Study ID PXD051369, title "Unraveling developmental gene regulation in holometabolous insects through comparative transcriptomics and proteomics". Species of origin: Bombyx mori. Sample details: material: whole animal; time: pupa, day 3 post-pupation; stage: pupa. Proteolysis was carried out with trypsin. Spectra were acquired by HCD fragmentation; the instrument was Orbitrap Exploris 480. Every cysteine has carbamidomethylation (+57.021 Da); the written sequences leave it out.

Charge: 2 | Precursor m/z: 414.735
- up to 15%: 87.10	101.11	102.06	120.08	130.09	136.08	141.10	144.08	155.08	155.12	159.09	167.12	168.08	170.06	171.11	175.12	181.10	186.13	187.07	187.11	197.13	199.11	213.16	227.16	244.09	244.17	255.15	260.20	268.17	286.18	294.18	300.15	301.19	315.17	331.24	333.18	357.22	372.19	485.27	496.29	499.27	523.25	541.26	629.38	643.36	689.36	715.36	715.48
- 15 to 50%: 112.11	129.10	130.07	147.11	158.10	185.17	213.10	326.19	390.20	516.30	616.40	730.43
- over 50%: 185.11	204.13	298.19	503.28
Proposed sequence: (+26)-LWIGEGK, 90%
Explained intensity: 56%; Bonds covered: 6 of 6; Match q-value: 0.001; Precursor neutral mass: 827.455 Da; Order not shown by the fragments: none
Fragment ions:
Imm-K 101.11
Imm-E 102.06
a_1 112.11
y_1-H2O 129.10
y_1-NH3 130.09
y_1 147.11
Imm-W 159.09
internal IG 171.11
internal GE 187.07
y_2-NH3 187.11
y_2 204.13
internal GEG 244.09
a_2 298.19
internal IGE 300.15
y_3-H2O 315.17
b_2 326.19
y_3 333.18
y_4-H2O 372.19
y_4 390.20
y_5-H2O 485.27
b_4 496.29
y_5 503.28
y_6 689.36